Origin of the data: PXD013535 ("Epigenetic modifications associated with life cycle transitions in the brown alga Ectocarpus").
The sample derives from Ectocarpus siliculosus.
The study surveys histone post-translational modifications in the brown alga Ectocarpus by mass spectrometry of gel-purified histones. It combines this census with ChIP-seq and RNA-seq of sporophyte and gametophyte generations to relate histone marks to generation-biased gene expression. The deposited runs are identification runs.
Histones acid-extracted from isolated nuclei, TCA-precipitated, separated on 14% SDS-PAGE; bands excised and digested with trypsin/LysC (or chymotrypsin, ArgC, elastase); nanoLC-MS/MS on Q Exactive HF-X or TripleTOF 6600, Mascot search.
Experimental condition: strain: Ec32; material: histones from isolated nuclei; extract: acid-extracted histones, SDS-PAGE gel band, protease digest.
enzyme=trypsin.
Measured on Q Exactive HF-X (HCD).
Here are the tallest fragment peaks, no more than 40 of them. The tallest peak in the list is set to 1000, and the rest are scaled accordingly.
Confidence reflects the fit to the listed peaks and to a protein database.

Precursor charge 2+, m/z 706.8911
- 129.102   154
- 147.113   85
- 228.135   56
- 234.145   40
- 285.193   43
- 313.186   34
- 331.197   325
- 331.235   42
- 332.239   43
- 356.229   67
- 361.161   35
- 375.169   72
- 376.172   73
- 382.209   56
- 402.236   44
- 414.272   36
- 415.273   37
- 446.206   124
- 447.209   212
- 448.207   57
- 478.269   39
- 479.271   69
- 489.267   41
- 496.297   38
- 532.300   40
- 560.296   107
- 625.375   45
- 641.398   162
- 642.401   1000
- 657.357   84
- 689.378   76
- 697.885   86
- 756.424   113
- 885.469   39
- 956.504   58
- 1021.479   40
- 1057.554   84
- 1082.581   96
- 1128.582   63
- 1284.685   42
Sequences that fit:
- KGVATAEPVASAPSK (99%)
PTMs: none
Monoisotopic mass: 1411.7671 Da
Matched intensity: 39%
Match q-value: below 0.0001
From protein: Ubiquitin-protein ligase (Esi_0086_0094, D7G818)
Protein positions: 102-116
Taxon: Ectocarpus siliculosus
Observed mass: 1411.768 Da
Order not shown by the fragments: G2-V3, P8-A10
Fragment matches: 147.113 y1; 234.145 y2; 331.197 y3; 402.236 y4; 489.267 y5; 756.424 y8; 885.469 y9; 956.504 y10; 1057.554 y11; 1128.582 y12; 1284.685 y14; 285.193 b3; 356.229 b4; 657.357 b7; 1082.581 b12; 129.102 y1-H2O; 313.186 y3-H2O; 697.885 precursor-H2O^2; 228.135 internal GVA